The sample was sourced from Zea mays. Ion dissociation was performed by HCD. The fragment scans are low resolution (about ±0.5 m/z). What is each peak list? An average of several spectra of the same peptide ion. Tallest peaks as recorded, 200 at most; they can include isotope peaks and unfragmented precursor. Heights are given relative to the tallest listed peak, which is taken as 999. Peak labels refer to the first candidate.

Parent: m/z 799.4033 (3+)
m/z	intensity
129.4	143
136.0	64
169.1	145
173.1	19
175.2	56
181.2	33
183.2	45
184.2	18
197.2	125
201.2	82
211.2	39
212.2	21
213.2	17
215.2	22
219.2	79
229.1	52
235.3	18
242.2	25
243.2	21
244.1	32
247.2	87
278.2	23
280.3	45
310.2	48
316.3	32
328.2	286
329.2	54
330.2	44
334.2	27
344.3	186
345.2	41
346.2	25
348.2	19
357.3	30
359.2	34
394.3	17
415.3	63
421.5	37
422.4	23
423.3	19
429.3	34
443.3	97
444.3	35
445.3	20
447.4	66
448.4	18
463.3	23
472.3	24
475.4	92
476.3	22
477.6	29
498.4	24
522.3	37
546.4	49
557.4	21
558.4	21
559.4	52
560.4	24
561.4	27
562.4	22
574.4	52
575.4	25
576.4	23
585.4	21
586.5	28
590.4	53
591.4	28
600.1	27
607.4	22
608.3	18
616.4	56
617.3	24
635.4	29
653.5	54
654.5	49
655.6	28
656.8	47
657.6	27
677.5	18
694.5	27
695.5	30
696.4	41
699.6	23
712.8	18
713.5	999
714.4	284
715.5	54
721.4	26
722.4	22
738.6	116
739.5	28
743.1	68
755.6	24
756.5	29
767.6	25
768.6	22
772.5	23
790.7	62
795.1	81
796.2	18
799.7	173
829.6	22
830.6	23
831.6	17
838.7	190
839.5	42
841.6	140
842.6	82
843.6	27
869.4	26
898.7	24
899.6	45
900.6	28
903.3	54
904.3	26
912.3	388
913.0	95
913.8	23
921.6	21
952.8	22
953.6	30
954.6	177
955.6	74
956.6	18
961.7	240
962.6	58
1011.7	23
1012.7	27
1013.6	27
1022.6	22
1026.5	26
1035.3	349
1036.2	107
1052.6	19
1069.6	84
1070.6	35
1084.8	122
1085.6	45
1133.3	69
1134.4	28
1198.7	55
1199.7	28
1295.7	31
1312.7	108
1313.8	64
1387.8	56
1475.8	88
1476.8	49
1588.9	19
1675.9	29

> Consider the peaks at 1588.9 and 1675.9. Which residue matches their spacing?
Subtraction gives 87.0, which matches the residue mass of serine (S) (87.0).

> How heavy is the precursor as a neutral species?
Subtract 1.00728 from the m/z and multiply the result by 3: 2395.188 Da.

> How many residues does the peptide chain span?
It contains 21 residues.

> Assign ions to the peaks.
175.2	y1+
201.2	a2+
211.2	b2-H2O+
229.1	b2+
310.2	b3-H2O+
328.2	b3+
475.4	b4+
476.3	b4+ iso1
559.4	y5+
560.4	y5+ iso1
574.4	b5+
575.4	b5+ iso1
616.4	y6+
617.3	y6+ iso1
695.5	y7-H2O+
696.4	y7-NH3+
713.5	y7+
714.4	y7+ iso1
721.4	b6+
738.6	y13++
795.1	y14++
838.7	y15++
841.6	y8+
912.3	y16++
921.6	b8+
954.6	y9+
955.6	y9+ iso1
961.7	y17++
1035.3	y18++
1069.6	y10+
1070.6	y10+ iso1
1084.8	y19++ or b9+
1312.7	y12+
1313.8	y12+ iso1
1475.8	y13+
1476.8	y13+ iso1
1588.9	y14+
1675.9	y15+

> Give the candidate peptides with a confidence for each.
* MPVFVFSLYNEDLKPGPGTER, very high

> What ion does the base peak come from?
Assignment for m/z 713.5: y7+, i.e. the last 7 residues (PGPGTER), charge 1+.

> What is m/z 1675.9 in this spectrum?
m/z 1675.9 is labelled y15+, which refers to the last 15 residues (SLYNEDLKPGPGTER), charge 1+.

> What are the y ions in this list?
y1, y5, y6, y7, y8, y9, y10, y12, y13, y14, y15, y16, y17 and y18.

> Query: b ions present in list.
b2, b3, b4, b5, b6 and b8.